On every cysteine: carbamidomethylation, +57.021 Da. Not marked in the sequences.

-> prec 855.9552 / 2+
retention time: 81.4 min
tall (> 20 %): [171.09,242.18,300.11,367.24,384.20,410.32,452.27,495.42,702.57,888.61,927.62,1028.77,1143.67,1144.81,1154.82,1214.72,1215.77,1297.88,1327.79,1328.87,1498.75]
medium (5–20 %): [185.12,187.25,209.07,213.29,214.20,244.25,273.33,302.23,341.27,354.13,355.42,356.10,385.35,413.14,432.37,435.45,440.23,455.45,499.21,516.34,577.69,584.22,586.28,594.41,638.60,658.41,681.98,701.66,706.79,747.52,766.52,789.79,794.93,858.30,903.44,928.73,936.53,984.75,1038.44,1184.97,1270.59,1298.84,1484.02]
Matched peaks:
ion	m/z
y(8)	927.62
y(9) +T	1028.77
y(10) +D	1143.67
y(11) +A	1214.72
y(12) +L	1327.79
b(4)	384.20
b(4)-NH3	367.24
b(8)-H2O	766.52
b(4) iso1	385.35
y(8) iso1	928.73
y(10) iso1	1144.81
y(12) iso1	1328.87
Best candidate: AALQLADTPEGLNLER
Confidence: very likely, 90%
Modifications: none
Chemical formula: C73H123N21O26
Theoretical neutral mass: 1709.8948 Da
Explained intensity: 33%
Cleavages seen: 5 of 15
Species: Deinococcus radiodurans
Neutral mass: 1709.896 Da

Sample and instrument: Protein cleavage by trypsin. Acquired with HCD fragmentation. Fragments were measured at unit resolution, so match them within 0.5 m/z.